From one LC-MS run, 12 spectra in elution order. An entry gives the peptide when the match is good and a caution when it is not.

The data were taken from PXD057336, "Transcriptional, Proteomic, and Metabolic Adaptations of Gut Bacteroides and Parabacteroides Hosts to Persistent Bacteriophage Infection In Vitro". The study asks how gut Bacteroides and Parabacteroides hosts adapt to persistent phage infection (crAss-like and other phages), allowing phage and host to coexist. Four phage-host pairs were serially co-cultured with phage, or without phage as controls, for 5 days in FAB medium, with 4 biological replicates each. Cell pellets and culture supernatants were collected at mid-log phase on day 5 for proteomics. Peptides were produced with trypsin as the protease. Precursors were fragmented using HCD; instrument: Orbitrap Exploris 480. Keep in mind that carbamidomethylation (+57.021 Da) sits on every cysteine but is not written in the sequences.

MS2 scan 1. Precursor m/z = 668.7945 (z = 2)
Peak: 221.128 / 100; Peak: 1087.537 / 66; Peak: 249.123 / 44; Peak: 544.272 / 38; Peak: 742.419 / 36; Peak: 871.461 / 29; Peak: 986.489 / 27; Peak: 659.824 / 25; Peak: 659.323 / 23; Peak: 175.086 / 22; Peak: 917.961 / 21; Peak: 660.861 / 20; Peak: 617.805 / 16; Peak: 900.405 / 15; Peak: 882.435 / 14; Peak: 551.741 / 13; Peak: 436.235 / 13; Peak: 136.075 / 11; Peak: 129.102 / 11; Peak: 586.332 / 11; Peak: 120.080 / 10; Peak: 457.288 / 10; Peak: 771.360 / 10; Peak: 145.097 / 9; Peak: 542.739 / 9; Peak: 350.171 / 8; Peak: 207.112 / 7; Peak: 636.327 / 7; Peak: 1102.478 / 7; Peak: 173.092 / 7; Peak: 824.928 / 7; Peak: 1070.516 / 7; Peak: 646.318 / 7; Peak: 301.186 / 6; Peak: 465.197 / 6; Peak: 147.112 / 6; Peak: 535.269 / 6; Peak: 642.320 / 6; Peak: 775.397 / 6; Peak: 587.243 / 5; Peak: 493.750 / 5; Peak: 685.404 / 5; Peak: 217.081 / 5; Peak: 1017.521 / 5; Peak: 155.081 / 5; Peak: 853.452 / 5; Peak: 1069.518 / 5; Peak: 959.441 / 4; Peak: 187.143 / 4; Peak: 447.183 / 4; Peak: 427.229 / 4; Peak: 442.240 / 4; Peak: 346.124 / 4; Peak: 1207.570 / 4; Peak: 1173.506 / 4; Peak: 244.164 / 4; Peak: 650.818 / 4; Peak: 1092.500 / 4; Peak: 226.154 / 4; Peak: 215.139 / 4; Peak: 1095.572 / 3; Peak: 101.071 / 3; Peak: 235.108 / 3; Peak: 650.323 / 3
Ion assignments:
147.112: y1
442.240: y4
642.320: y6
771.360: y7
900.405: y8
1102.478: y9
551.741: y9^2+
1173.506: y10
235.108: b2
129.102: y1-18
542.739: y9-18^2+
207.112: a2
136.075: Imm-Y
Peptide matches:
1) YAW(+15.99)EEAEHASK (0.40)
Precursor neutral mass: 1335.574 Da

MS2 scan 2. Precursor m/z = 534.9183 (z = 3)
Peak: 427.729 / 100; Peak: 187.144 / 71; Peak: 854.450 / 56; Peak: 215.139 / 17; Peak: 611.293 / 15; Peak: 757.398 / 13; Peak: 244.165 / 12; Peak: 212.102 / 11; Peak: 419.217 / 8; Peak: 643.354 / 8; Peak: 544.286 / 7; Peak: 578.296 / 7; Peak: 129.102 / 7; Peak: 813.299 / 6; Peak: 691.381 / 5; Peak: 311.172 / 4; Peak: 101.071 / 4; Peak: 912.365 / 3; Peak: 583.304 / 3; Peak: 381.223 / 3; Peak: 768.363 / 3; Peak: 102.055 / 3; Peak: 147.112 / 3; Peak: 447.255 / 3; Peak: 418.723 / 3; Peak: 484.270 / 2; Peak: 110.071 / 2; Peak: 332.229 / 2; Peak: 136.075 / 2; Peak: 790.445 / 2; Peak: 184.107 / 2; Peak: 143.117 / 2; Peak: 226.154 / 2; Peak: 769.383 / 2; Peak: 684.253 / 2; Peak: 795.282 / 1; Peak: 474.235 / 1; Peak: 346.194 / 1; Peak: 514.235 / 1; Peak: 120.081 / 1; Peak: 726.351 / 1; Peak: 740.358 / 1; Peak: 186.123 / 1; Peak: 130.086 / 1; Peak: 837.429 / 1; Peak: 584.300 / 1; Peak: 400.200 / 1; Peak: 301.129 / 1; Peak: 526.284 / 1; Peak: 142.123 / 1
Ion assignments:
147.112: y1
332.229: y3
447.255: y4
578.296: y5
691.381: y6
346.194: y6^2+
790.445: y7
684.253: b6
813.299: b7
912.365: b8
129.102: y1-18
130.086: y1-17
795.282: b7-18
101.071: Imm-Q
102.055: Imm-E
110.071: Imm-H
Peptide matches:
1) DSHQDTEVLMDGKK (0.90)
Chemical formula: C65H107N19O26S; Precursor mass error: -1.5 ppm; From protein: Aminotransferase class I/II-fold pyridoxal phosphate-dependent enzyme (DW712_12565, A0A139KR80); Residues: 30-43; Precursor neutral mass: 1601.733 Da

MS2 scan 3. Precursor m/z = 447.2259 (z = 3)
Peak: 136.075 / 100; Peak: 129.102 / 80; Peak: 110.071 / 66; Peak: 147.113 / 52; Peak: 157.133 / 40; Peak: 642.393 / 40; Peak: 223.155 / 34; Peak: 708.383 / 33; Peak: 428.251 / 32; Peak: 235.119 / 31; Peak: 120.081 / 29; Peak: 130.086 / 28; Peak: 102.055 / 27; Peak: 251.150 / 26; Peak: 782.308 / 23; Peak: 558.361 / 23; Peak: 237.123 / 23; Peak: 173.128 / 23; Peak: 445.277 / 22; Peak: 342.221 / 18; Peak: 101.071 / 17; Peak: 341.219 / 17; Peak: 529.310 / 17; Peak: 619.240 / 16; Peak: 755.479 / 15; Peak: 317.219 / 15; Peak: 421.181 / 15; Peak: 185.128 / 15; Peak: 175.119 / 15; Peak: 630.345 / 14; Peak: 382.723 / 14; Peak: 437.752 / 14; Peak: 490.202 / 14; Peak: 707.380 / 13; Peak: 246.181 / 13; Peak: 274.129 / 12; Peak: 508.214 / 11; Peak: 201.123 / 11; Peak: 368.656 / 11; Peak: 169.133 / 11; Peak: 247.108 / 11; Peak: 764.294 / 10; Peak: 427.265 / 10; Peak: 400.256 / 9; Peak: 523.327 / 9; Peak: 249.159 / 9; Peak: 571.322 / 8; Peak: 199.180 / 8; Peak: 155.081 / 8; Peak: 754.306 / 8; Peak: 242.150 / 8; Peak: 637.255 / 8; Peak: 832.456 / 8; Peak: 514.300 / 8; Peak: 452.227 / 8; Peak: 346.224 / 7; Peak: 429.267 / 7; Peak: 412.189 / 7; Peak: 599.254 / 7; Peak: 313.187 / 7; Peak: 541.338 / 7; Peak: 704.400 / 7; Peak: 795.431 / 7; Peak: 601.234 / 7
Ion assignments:
147.113: y1
246.181: y2
317.219: y3
445.277: y4
558.361: y5
832.456: y7
235.119: b2
421.181: b4
508.214: b5
619.240: b6
782.308: b7
129.102: y1-18
130.086: y1-17
427.265: y4-18
428.251: y4-17
541.338: y5-17
704.400: y6-17
274.129: b3-18
490.202: b5-18
601.234: b6-18
764.294: b7-18
155.081: internal-PG
242.150: internal-LQ
313.187: internal-LQA
101.071: Imm-Q
102.055: Imm-E
110.071: Imm-H
136.075: Imm-Y
Peptide matches:
1) HPGESE(-18.01)YLQAVK (0.80)
2) HPGES(-18.01)EYLQAVK (0.05)
The doubt is over which residue is modified.
Precursor neutral mass: 1338.656 Da

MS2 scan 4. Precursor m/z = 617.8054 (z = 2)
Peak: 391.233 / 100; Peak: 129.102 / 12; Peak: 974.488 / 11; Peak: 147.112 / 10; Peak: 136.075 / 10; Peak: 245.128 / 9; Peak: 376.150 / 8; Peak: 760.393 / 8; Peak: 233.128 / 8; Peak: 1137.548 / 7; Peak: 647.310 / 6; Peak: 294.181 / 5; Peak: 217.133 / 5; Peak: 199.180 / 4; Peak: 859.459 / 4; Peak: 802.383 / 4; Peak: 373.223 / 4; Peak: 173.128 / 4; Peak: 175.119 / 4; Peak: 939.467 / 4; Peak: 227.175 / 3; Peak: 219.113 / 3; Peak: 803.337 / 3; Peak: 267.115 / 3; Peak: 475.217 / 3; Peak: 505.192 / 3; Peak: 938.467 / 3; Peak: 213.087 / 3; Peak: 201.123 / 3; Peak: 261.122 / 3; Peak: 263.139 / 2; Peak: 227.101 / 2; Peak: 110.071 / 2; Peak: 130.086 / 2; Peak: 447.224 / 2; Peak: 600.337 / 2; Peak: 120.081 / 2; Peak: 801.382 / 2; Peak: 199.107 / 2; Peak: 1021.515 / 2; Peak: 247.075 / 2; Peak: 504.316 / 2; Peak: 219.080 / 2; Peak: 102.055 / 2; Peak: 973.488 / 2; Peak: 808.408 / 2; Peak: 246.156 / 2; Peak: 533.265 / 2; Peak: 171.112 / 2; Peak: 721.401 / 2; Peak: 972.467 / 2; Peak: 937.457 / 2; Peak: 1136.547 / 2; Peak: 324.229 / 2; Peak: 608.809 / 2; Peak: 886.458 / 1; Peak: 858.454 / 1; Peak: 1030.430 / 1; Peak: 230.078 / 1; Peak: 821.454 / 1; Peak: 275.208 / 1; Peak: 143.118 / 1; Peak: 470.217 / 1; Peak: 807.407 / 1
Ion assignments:
175.119: y1
246.156: y2
533.265: y5
647.310: y6
760.393: y7
859.459: y8
974.488: y9
1137.548: y10
261.122: b2
376.150: b3
475.217: b4
233.128: a2
447.224: a4
102.055: Imm-E
136.075: Imm-Y
Peptide matches:
1) PYDVLNSAEAR (0.99)
Chemical formula: C53H83N15O19; Precursor mass error: -2.2 ppm; Precursor neutral mass: 1233.596 Da

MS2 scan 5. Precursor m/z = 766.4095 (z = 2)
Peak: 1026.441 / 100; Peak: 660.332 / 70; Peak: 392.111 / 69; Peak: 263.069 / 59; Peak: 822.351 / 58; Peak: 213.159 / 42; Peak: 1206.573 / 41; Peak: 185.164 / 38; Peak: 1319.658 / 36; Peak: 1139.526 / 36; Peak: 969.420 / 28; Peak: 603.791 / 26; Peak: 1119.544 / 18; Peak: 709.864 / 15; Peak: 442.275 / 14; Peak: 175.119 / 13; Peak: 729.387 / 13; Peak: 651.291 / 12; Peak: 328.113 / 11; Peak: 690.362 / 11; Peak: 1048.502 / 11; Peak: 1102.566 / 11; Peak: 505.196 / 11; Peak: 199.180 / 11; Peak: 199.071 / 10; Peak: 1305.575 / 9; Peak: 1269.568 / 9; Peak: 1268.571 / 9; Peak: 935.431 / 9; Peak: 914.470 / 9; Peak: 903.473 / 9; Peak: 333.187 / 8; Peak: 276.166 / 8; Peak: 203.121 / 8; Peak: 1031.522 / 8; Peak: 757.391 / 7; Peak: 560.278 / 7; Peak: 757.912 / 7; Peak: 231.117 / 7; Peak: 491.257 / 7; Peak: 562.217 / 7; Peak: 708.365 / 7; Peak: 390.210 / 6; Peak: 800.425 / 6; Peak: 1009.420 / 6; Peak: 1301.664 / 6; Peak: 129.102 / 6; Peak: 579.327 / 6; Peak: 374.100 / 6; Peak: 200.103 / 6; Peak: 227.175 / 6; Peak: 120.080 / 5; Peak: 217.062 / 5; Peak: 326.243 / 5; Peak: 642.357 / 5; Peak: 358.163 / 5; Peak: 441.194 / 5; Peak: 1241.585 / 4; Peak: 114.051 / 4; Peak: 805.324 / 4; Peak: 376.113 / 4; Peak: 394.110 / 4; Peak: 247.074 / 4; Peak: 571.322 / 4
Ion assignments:
175.119: y1
276.166: y2
333.187: y3
579.327: y5
708.365: y6
1048.502: y9
1119.544: y10
560.278: y10^2+
1206.573: y11
603.791: y11^2+
1319.658: y12
660.332: y12^2+
709.864: y13^2+
213.159: b2
326.243: b3
690.362: y6-18
185.164: a2
120.080: Imm-F
Peptide matches:
1) LVLSAD(-18.01)DKEFVGTR (0.45)
2) LVLSADD(-18.01)KEFVGTR (0.40)
The doubt is over which residue is modified.
Precursor neutral mass: 1530.804 Da

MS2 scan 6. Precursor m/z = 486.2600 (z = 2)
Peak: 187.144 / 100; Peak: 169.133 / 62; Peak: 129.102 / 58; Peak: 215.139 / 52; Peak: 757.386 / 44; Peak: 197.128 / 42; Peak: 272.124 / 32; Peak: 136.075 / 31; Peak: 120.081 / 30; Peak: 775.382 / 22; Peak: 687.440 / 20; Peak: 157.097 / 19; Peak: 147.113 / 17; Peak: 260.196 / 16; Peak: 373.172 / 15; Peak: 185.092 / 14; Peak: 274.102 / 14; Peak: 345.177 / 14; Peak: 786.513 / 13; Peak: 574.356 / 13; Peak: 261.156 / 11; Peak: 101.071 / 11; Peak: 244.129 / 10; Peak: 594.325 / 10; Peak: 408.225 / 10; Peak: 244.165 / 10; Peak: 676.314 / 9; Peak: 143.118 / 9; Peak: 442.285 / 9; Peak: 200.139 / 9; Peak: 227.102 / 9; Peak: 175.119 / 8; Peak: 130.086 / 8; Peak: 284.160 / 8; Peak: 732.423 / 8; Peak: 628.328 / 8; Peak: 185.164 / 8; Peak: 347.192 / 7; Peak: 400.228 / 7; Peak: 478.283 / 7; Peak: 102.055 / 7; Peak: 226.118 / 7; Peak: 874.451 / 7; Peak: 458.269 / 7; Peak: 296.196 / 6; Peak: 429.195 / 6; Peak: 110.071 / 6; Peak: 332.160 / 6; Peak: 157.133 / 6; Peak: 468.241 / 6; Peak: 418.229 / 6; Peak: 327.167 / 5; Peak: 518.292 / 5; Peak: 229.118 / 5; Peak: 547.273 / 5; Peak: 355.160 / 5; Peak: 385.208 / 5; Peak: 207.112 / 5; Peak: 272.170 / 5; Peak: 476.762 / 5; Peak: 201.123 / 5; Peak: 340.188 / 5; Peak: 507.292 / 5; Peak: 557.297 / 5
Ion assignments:
147.113: y1
261.156: y2
408.225: y3
507.292: y4
594.325: y5
757.386: y6
215.139: b2
129.102: y1-18
130.086: y1-17
244.129: y2-17
197.128: b2-18
187.144: a2
120.081: Imm-F
136.075: Imm-Y
Peptide matches:
1) TIYSVFNK (0.90)
Chemical formula: C46H70N10O13; Precursor mass error: -7.1 ppm; Precursor neutral mass: 970.505 Da

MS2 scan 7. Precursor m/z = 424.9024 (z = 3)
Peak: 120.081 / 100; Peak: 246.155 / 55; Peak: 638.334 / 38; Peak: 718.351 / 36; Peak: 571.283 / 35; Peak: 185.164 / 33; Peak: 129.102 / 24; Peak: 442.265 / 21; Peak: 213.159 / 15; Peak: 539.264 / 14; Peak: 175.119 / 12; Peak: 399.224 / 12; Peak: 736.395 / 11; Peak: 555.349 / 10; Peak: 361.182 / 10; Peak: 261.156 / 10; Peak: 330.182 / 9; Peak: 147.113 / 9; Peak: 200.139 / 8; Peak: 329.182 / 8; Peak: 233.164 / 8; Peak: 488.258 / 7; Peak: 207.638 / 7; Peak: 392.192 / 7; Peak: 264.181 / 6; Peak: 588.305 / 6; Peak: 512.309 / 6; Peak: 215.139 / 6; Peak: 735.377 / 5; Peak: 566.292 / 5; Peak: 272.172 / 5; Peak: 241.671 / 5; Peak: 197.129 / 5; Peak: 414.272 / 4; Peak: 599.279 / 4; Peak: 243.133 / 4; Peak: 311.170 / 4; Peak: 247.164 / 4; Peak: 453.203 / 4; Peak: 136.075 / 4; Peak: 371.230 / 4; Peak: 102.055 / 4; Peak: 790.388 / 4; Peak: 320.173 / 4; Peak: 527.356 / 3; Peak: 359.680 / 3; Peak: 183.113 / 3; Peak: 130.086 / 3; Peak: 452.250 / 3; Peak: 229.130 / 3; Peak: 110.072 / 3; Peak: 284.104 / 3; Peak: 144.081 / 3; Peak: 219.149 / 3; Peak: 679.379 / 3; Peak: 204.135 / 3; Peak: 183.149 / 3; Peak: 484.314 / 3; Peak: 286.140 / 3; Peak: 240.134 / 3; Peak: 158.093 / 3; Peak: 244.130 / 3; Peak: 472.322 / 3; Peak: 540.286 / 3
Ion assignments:
175.119: y1
246.155: y2
361.182: y3
571.283: y5
718.351: y6
359.680: y6^2+
200.139: b2
329.182: b3
442.265: b4
555.349: b5
158.093: y1-17
229.130: y2-17
183.113: b2-17
311.170: b3-18
414.272: a4
527.356: a5
215.139: internal-EI-28
243.133: internal-EI
371.230: internal-KEI
484.314: internal-KEIL
102.055: Imm-E
120.081: Imm-F
Peptide matches:
1) AKEILFN(-17.03)IDAR (0.70)
Precursor neutral mass: 1271.685 Da

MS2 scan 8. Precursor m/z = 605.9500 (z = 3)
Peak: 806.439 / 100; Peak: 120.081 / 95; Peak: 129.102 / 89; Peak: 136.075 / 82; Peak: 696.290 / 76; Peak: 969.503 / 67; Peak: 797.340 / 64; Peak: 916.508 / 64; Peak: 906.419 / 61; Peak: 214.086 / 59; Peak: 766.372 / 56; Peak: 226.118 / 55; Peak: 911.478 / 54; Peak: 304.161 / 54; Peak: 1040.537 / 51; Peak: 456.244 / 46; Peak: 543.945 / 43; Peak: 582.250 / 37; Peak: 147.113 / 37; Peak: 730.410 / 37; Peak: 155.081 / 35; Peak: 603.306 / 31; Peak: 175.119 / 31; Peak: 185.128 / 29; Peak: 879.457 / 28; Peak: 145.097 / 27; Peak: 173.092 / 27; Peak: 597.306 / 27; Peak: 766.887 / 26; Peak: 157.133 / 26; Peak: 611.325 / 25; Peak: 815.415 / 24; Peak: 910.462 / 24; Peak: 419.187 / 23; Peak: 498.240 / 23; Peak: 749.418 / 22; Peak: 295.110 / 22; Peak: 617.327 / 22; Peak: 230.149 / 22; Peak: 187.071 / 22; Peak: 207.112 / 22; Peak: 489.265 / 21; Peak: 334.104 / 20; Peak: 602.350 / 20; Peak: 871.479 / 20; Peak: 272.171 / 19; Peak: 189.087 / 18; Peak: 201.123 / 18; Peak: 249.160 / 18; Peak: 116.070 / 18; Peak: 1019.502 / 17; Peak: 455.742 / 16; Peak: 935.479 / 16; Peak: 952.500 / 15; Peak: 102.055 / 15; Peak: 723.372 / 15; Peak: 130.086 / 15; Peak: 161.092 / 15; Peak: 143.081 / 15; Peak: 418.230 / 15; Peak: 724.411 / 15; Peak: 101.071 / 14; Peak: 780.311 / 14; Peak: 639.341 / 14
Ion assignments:
175.119: y1
304.161: y2
419.187: y3
582.250: y4
696.290: y5
797.340: y6
230.149: b2
906.419: b8
1019.502: b9
780.311: y6-17
102.055: Imm-E
120.081: Imm-F
136.075: Imm-Y
Peptide matches:
1) TKLEN(+0.98)GFDLTNYDER (0.90)
Chemical formula: C78H118N20O30; Precursor mass error: -2.3 ppm; Precursor neutral mass: 1814.828 Da

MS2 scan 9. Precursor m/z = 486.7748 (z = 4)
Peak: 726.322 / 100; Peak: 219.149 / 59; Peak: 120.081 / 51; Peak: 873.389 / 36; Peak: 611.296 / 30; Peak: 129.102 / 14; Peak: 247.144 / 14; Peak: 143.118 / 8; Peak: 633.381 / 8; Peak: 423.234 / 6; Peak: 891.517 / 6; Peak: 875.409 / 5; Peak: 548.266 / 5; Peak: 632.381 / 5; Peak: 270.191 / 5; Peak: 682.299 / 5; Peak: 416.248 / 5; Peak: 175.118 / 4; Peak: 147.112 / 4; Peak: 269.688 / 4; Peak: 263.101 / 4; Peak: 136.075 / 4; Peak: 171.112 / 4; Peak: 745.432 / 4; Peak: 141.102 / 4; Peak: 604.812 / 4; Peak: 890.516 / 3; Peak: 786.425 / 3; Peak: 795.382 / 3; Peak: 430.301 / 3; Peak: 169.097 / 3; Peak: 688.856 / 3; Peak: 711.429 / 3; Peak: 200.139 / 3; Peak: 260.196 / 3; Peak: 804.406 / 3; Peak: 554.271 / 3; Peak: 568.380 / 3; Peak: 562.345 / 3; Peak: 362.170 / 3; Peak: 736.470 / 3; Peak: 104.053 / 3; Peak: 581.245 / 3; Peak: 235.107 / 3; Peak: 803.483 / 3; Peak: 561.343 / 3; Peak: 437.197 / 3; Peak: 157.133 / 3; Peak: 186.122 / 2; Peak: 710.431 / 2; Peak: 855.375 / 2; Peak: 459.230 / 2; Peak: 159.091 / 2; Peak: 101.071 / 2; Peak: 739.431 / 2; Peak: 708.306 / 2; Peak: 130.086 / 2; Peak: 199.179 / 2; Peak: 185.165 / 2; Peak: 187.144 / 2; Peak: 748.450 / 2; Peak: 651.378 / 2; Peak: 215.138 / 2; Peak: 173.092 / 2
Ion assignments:
175.118: y1
682.299: y6
795.382: y7
548.266: y10^2+
604.812: y11^2+
688.856: y13^2+
171.112: b2
568.380: b6
736.470: b8
219.149: b5-18^2+
143.118: a2
200.139: a3
104.053: Imm-M
Peptide matches:
1) AVGKVIPALN(+0.98)GKLTGMSMR (0.85)
Chemical formula: C84H150N24O24S2; Precursor mass error: +0.2 ppm; Precursor neutral mass: 1943.070 Da

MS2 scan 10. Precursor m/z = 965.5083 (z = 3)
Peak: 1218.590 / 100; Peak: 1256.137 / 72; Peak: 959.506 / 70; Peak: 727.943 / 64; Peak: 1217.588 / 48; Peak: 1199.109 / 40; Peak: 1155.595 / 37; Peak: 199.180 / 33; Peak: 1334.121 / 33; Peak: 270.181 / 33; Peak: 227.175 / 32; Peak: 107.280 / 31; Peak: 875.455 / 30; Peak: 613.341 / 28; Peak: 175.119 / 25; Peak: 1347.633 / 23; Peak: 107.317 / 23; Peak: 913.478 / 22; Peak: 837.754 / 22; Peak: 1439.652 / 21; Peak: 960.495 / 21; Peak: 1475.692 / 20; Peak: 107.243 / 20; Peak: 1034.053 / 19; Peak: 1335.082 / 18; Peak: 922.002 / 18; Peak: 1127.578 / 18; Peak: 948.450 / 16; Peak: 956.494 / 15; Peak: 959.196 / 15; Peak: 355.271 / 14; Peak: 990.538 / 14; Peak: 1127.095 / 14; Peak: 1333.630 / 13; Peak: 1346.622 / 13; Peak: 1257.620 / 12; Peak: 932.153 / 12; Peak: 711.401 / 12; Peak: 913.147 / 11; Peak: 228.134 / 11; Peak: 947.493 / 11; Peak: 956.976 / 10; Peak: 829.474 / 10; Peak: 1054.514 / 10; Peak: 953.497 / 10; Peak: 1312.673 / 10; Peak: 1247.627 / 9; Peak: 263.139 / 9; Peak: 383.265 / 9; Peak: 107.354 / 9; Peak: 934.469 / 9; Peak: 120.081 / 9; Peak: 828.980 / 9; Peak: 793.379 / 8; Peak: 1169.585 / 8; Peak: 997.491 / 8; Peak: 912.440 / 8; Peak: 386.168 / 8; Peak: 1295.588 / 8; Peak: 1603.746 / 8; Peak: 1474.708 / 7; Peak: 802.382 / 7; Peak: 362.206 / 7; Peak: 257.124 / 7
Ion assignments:
175.119: y1
727.943: y13^2+
828.980: y15^2+
922.002: y17^2+
990.538: y18^2+
1034.053: y19^2+
1127.095: y21^2+
1155.595: y22^2+
1199.109: y23^2+
1256.137: y24^2+
1312.673: y25^2+
875.455: y25^3+
913.147: y26^3+
932.153: y27^3+
270.181: b3
383.265: b4
1439.652: b15
912.440: b18^2+
997.491: b20^2+
913.478: y17-17^2+
1247.627: y24-17^2+
355.271: a4
959.506: p-17^3+
Peptide matches:
1) VGLINSGGESHGESDLRDAVVTAVINKR selected as M+1 (0.80)
2) VGLINSGGESHGESDLRDAVITAVVNKR selected as M+1 (0.10)
More than one peptide fits the precursor and some of the fragments.
Precursor neutral mass: 2893.503 Da (M+1 peak)

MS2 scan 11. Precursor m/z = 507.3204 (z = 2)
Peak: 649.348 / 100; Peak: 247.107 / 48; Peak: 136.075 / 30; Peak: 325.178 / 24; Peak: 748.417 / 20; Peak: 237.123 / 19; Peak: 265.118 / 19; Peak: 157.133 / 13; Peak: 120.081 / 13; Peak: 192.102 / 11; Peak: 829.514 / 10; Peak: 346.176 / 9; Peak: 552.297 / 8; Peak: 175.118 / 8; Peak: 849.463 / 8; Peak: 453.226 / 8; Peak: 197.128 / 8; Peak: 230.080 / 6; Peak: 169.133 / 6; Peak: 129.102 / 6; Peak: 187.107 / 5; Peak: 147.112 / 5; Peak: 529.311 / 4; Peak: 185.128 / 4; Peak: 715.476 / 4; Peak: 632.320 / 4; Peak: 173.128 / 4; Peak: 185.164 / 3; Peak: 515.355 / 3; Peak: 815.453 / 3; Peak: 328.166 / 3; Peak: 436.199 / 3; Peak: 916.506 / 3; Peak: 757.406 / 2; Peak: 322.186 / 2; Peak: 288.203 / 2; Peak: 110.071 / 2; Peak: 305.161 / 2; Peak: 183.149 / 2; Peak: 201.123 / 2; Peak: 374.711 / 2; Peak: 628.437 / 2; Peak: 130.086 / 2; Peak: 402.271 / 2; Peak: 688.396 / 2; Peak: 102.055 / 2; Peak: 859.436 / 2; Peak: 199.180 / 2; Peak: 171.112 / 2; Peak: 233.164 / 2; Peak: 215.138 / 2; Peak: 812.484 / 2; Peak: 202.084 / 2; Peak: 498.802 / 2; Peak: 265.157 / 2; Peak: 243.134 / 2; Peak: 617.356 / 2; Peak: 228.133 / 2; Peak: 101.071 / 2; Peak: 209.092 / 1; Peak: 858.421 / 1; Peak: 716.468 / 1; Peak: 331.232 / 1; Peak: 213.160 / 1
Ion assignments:
147.112: y1
331.232: y3
402.271: y4
515.355: y5
628.437: y6
715.476: y7
829.514: y8
185.128: b2
129.102: y1-18
130.086: y1-17
812.484: y8-17
157.133: a2
498.802: p-17^2+
Peptide matches:
1) ALNSIIAAIK (0.45)
2) ALNSILAAIK (0.45)
Mass alone cannot separate the I and L versions.
Precursor neutral mass: 1012.626 Da

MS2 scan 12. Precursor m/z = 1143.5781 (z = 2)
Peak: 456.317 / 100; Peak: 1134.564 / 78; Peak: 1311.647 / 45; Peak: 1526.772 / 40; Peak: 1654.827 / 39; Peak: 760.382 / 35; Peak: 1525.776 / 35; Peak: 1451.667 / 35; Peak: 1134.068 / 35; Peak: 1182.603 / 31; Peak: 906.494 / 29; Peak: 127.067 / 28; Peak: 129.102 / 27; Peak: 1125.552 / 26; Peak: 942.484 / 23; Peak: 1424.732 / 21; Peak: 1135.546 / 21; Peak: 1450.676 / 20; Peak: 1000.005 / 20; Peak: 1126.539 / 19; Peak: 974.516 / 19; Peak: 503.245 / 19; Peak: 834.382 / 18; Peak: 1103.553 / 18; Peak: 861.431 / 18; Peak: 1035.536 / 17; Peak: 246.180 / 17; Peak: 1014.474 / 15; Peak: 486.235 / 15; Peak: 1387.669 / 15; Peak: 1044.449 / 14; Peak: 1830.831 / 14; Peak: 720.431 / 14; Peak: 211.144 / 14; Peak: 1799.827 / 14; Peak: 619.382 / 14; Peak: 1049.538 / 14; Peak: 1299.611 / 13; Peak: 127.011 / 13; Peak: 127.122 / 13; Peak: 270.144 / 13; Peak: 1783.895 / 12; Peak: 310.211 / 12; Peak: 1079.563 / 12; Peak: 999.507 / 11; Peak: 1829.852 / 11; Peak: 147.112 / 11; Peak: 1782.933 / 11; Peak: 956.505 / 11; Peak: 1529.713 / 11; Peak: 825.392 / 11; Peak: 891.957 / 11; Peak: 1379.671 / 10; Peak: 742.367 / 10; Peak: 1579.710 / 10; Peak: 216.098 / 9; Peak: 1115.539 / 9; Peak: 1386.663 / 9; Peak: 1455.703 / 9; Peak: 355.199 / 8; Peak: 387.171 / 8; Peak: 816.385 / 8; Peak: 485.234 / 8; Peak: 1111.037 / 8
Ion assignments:
147.112: y1
246.180: y2
456.317: y4
619.382: y5
720.431: y6
906.494: y8
1035.536: y9
1182.603: y10
1311.647: y11
1424.732: y12
1525.776: y13
1654.827: y14
1782.933: y15
891.957: y15^2+
942.484: y16^2+
999.507: y17^2+
503.245: b5
760.382: b7
861.431: b8
974.516: b9
1103.553: b10
1379.671: b12
1829.852: b16
129.102: y1-18
270.144: b3-18
485.234: b5-18
742.367: b7-18
956.505: b9-18
1134.068: p-18^2+
1134.564: p-17^2+
211.144: internal-PL
216.098: internal-NT
310.211: internal-PLV
1000.005: y17^2+ 13C
1526.772: y13 13C
Peptide matches:
1) STVNTKETIEFEGETYPLVK selected as M+1 (0.99)
Chemical formula: C102H161N23O36; From protein: Large ribosomal subunit protein bL31B (rpmE2, A0A139KYB1); Residues: 28-47; Precursor neutral mass: 2285.142 Da (M+1 peak)